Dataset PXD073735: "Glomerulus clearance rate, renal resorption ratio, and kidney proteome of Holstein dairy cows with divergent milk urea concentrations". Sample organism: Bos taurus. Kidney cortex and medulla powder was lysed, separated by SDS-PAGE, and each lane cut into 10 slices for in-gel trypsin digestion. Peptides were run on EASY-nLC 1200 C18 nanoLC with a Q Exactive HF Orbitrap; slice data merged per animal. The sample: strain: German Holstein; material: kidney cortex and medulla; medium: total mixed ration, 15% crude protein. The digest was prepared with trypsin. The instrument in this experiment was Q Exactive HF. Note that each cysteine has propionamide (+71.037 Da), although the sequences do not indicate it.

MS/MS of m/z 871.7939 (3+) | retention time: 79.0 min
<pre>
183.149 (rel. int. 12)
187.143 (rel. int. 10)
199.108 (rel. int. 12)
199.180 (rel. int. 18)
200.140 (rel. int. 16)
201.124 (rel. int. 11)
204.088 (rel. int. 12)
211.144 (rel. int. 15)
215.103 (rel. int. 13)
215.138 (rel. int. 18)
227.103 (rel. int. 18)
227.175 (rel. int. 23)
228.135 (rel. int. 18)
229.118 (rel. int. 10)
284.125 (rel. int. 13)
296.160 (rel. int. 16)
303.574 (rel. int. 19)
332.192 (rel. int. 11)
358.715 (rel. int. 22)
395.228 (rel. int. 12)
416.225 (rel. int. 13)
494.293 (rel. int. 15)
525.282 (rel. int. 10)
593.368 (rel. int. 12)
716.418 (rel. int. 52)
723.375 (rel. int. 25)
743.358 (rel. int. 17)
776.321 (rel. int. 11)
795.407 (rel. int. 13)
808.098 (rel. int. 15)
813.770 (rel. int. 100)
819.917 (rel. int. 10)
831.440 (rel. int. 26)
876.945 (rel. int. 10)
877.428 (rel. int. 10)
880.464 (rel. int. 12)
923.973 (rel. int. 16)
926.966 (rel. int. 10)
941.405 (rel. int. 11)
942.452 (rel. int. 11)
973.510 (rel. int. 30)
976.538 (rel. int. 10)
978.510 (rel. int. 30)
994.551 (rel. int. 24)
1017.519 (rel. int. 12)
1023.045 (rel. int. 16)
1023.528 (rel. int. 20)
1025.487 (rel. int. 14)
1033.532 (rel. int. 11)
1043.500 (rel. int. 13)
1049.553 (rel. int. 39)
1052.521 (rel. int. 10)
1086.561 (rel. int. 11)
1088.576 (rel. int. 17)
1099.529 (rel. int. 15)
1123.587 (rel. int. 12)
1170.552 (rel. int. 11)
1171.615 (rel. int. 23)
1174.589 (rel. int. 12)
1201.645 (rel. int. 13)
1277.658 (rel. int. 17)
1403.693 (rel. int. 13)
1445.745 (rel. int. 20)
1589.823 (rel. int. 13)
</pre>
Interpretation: SSPPTVVVSGIGSPEGIAFDWINKR (prob. 90%)
PTMs: none
Error: +0.0 ppm
Cleavages seen: 12 of 24
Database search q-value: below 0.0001
From protein: Low-density lipoprotein receptor-related protein 2 (LRP2, F1N6H1)
Neutral mass: 2612.360 Da
Stretches of unproven order: P4-V6, G10-I11, G12-S13, P14-I17, W21-R25
Fragment ions:
  228.135 GIG internal
  284.125 PEG internal
  296.160 PPT internal
  358.715 y5++
  395.228 PPTV internal
  416.225 y6++
  494.293 PPTVV internal
  525.282 y8++
  593.368 PPTVVV internal
  716.418 y5
  723.375 y12++
  795.407 y14++
  813.770 y23+++
  831.440 y6
  880.464 y16++
  923.973 y17++
  973.510 y18++
  978.510 y7
  1023.045 y19++
  1049.553 y8
  1171.615 y22++
  1201.645 y10-H2O
  1445.745 y12
  1589.823 y14